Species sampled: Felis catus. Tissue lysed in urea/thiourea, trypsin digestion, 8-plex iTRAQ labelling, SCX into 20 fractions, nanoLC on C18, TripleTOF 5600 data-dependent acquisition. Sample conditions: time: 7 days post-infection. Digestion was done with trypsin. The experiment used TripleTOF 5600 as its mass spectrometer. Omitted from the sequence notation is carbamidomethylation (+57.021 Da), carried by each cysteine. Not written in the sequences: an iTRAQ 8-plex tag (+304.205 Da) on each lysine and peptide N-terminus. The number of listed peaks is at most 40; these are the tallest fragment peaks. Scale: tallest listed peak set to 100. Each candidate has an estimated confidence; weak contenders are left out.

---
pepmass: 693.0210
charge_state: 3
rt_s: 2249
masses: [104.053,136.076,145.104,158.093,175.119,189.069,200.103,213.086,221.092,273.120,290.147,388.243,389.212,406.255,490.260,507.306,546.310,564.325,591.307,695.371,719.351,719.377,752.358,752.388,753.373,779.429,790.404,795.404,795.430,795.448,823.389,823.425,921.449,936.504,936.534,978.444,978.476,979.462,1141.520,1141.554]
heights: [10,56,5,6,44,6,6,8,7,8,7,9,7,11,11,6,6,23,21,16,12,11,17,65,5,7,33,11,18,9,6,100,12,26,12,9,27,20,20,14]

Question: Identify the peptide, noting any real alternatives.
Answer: TTGMGAIYGMAQTTVDR
Probability correct: 90%

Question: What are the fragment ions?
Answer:
y1	175.119
y2	290.147
y3	389.212
y4	490.260
y5	591.307
y6	719.377
y7	790.404
y8	921.449
y9	978.476
y10	1141.520
b1	406.255
b2	507.306
b3	564.325
b4	695.371
b5	752.388
b6	823.425
b7	936.504
y1-NH3	158.093
y2-NH3	273.120
b3-H2O	546.310
a6	795.430
internal GM	189.069
internal AQ	200.103
internal YG	221.092
immonium M	104.053
immonium Y	136.076

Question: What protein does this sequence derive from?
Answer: sphinganine-1-phosphate aldolase (SGPL1, A0ABI7XME8), residues 622 to 638.

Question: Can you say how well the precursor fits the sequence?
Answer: m/z (calc) = 693.0168; error = +6.0 ppm.

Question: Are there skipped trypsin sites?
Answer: Zero.